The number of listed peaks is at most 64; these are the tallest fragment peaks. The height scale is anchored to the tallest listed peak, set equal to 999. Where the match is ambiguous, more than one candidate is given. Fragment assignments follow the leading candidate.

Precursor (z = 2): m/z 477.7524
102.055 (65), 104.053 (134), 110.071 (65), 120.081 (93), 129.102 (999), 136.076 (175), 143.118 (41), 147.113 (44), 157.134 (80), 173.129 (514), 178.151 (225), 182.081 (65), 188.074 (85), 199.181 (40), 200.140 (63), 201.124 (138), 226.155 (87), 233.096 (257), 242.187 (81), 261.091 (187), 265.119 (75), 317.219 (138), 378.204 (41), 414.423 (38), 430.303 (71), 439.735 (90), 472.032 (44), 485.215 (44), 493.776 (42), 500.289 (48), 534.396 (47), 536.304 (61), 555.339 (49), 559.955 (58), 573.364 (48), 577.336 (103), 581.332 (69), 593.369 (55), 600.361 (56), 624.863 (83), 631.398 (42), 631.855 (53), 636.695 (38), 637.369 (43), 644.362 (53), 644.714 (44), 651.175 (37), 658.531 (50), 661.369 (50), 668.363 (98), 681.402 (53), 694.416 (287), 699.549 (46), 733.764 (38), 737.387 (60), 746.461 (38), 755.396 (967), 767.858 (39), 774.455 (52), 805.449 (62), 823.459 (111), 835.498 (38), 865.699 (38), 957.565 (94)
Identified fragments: 317.219 y3 +KAV, 430.303 y4 +L, 593.369 y5 +Y, 694.416 y6 +T, 823.459 y7 +E, 261.091 b2 +ME, 805.449 y7-18, 233.096 a2, 378.204 TYL internal, 102.055 Imm-E, 104.053 Imm-M, 136.076 Imm-Y
Assignment: METYLKAV (very strong, 99%)
PTMs: none; Elemental formula: C43H71N9O13S; Calculated mass: 953.4892 Da; Mass error: +1.1 ppm; Cleavages seen: 5 of 7; Source protein: Iron-responsive element-binding protein 2 (IREB2, P48200); Protein positions: 408-415; Taxon: Homo sapiens

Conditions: The biological source of the sample is Homo sapiens. Recorded for this sample: strain: ECN90 beta-cell line; material: pancreatic beta cells; treatment: interferon-alpha; fraction: even HPLC fractions pool. Take into account that no protease digestion was applied to these peptides. Mass spectrometer: Q Exactive HF.